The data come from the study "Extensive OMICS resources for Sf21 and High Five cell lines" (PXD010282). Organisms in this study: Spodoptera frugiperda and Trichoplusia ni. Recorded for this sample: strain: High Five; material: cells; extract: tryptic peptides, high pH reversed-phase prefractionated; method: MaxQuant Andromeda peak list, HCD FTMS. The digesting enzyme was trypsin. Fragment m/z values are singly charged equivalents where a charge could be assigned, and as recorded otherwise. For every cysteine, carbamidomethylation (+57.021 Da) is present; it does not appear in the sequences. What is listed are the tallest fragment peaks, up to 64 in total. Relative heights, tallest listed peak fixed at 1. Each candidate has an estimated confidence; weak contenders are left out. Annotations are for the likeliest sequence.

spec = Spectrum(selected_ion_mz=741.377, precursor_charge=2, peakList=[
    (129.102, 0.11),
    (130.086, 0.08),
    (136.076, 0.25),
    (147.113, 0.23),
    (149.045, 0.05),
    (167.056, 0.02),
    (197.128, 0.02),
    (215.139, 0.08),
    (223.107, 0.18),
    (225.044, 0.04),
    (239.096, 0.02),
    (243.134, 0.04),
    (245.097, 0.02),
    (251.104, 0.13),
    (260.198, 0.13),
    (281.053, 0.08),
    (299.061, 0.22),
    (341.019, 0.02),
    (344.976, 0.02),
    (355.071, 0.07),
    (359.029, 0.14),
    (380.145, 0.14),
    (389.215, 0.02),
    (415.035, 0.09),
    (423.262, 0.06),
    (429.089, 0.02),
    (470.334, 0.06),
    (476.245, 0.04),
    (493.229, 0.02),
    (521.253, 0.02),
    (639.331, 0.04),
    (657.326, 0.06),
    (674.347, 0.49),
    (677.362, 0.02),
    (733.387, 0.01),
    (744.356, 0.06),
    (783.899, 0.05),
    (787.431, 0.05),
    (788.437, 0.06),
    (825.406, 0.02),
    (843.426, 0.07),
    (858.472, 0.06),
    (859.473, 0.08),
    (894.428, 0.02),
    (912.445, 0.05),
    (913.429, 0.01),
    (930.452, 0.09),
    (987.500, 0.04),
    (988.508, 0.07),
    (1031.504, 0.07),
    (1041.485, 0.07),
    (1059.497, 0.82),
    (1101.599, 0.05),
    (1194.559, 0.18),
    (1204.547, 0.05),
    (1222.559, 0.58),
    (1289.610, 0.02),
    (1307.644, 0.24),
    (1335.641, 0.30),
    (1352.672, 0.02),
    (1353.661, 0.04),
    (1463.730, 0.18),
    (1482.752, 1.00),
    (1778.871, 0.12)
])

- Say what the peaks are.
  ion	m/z
y1 +K	147.11
y2 +L	260.20
y3 +Y	423.26
y5 +SE	639.33
b2 +EL	243.13
b6	744.36
b7 +V	843.43
b8 +S	930.45
b9 +E	1059.50
b10 +Y	1222.56
b11 +L	1335.64
y1-H2O	129.10
y1-NH3	130.09
b7-H2O	825.41
b8-H2O	912.45
b8-NH3	913.43
b9-H2O	1041.49
b9-H2O²⁺	521.25
b10-H2O	1204.55
a2	215.14
a9	1031.50
a10	1194.56
a11	1307.64
int SEY	380.15
int SEYL	493.23
imm Y	136.08

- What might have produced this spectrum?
  ELSREEVSEYLK [firm]

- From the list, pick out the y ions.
  y1, y2, y3 and y5.

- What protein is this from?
  peptidylprolyl isomerase (LOC118277063, A0A9R0DFR9, Spodoptera frugiperda), residues 172 to 183 (not unique: other genes encoding it, 2).